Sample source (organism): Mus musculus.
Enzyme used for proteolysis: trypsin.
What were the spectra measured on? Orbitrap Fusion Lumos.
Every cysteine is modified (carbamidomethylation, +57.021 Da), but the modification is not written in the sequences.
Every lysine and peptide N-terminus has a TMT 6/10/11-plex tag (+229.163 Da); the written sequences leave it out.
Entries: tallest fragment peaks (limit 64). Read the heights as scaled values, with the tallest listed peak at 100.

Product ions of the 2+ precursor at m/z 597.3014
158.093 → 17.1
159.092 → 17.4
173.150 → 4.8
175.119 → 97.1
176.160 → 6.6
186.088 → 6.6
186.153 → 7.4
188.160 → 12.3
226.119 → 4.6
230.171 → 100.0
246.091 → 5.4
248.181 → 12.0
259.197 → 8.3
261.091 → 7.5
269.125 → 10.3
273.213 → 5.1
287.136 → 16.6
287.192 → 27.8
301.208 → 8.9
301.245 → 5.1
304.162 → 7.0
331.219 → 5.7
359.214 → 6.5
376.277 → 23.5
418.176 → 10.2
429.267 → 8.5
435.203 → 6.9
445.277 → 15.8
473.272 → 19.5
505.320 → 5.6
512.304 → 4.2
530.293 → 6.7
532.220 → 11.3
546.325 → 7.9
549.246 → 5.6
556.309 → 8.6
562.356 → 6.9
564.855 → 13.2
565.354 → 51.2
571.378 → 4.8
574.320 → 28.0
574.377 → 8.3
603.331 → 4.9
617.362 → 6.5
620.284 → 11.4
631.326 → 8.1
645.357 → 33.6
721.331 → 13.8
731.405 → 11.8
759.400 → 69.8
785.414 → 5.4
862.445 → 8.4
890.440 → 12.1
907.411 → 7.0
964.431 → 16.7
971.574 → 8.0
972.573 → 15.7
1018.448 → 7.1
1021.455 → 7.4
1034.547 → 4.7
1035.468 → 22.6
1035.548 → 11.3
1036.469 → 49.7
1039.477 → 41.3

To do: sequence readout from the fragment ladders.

A neutral mass of 1192.588 Da follows from the precursor at m/z 597.3014 with charge 2+.

Stepping through the y ions from the C-terminus, beginning from water plus a proton (19.018):
y1 175.119: +156.101 = R
y2 304.162: +129.043 = E
y3 435.203: +131.041 = M
y4 549.246: +114.043 = N
y5 620.284: +71.038 = A
y6 721.331: +101.047 = T
y7 907.411: +186.080 = W
What is left from the last y ion to MH+: 286.18 = G with the terminal +229.16

b ions in order from the N-terminus, measured from a proton (1.007):
b1 287.192: +286.185 = G with the terminal +229.16
b2 473.272: +186.080 = W
b3 574.320: +101.048 = T
b4 645.357: +71.037 = A
b5 759.400: +114.043 = N
b6 890.440: +131.040 = M
End of the b ladder to MH+ - H2O: 285.14 = a mass that would fit E + R, or V + W

The peptide comes out as GWTANMER, calculated mass 1192.586 Da.

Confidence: confident
Assignments: 230.171 [tag ion] | 175.119 [y1+] | 759.400 [b5+] | 645.357 [b4+] | 574.320 [b3+] | 287.192 [b1+] | 473.272 [b2+] | 159.092 [immonium W] | 158.093 [y1-NH3+] | 287.136 [y2-NH3+] | 445.277 [a2+] | 721.331 [y6+] | 890.440 [b6+] | 731.405 [a5+] | 620.284 [y5+] | 532.220 [y4-NH3+] | 418.176 [y3-NH3+] | 556.309 [b3-H2O+] | 862.445 [a6+] | 259.197 [a1+] | 546.325 [a3+] | 261.091 [int(ME)] | 304.162 [y2+] | 907.411 [y7+] | 435.203 [y3+] | 186.088 [int(AN)] | 617.362 [a4+] | 549.246 [y4+] | 246.091 [int(NM)]